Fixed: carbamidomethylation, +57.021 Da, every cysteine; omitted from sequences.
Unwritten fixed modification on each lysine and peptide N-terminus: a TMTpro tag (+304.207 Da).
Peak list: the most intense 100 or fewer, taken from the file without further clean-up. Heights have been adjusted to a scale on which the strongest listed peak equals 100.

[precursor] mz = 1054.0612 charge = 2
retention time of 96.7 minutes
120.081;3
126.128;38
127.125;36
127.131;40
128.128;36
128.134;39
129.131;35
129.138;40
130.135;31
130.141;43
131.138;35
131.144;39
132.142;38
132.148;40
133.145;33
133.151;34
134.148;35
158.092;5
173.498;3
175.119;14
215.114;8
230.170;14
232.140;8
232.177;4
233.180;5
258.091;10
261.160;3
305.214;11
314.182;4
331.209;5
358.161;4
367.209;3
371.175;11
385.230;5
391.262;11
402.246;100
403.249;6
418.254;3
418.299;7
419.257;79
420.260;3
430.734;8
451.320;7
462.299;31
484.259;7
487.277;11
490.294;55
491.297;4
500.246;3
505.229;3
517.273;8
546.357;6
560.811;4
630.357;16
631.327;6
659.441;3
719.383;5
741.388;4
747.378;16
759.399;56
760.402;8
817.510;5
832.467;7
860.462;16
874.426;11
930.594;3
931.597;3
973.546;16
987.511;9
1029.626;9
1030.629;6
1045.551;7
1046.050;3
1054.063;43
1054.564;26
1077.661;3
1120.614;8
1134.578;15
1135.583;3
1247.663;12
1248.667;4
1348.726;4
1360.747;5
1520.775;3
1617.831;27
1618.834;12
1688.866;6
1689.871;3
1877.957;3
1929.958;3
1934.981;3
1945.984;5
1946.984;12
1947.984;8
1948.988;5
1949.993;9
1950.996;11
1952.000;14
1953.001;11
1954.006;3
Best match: NAPCILFIDEIDAVGR (99%)
Modified residues: only the fixed ones
Formula: C87[13C]7H152N22[15N]2O28S
Monoisotopic mass: 2106.1104 Da
Bonds covered: 15 of 15
Source protein: AFG3 like matrix AAA peptidase subunit 2 (Afg3l2, F1LN92)
Location: 398-413
Organism: Rattus norvegicus
Precursor neutral mass: 2106.108 Da
Order taken from the database: none
Peak identities: 120.081 [imm. F], 126.128 [reporter], 127.125 [reporter], 127.131 [reporter], 128.128 [reporter], 128.134 [reporter], 129.131 [reporter], 129.138 [reporter], 130.135 [reporter], 130.141 [reporter], 131.138 [reporter], 131.144 [reporter], 132.142 [reporter], 132.148 [reporter], 133.145 [reporter], 133.151 [reporter], 134.148 [reporter], 158.092 [y1-NH3], 175.119 [y1], 215.114 [y2-NH3], 232.140 [y2], 258.091 [int(PC)], 261.160 [int(LF)], 305.214 [intact tag], 314.182 [y3-NH3], 331.209 [y3], 358.161 [int(IDE)], 371.175 [int(PCI)], 391.262 [a1], 402.246 [y4], 403.249 [y4 isotope], 419.257 [b1], 420.260 [b1 isotope], 462.299 [a2], 484.259 [int(PCIL)], 490.294 [b2], 491.297 [b2 isotope], 500.246 [y5-NH3], 505.229 [int(FIDE)], 517.273 [y5], 630.357 [y6], 631.327 [int(PCILF)], 719.383 [a4], 741.388 [y7-H2O], 747.378 [b4], 759.399 [y7], 760.402 [y7 isotope], 832.467 [a5], 860.462 [b5], 874.426 [y8], 973.546 [b6], 987.511 [y9], 1045.551 [parent-NH3^2], 1046.050 [parent-NH3^2 isotope], 1054.063 [parent^2], 1054.564 [parent^2 isotope], 1120.614 [b7], 1134.578 [y10], 1135.583 [y10 isotope], 1247.663 [y11], 1248.667 [y11 isotope], 1348.726 [b9], 1360.747 [y12], 1520.775 [y13], 1617.831 [y14], 1618.834 [y14 isotope], 1688.866 [y15], 1689.871 [y15 isotope]

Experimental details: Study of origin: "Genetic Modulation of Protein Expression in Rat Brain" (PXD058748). The material is from Rattus norvegicus. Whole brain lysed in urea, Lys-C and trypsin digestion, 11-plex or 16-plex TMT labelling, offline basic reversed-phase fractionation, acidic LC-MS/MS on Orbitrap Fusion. Protease used: trypsin. Instrument and fragmentation method: Orbitrap Fusion, HCD.